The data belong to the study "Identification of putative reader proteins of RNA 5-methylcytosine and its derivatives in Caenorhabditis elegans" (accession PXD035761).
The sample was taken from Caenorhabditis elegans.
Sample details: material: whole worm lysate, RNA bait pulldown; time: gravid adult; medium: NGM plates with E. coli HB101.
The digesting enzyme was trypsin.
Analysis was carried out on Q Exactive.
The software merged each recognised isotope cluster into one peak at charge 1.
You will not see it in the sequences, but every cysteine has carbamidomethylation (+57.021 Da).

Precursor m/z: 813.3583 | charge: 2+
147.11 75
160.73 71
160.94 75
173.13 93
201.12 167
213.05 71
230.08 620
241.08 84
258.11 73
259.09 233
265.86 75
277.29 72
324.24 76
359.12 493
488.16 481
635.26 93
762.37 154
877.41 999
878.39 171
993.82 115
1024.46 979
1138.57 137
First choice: QDDEYNMPKQETK - very likely
Modifications: none; Formula: C67H104N18O27S; Error: -1.1 ppm; Bonds covered: 3 of 12; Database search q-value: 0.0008; Stretches of unproven order: Q1-D3, Y5-T12
Explained peaks: 147.11 -> y1, 359.12 -> b3, 488.16 -> b4, 1138.57 -> y9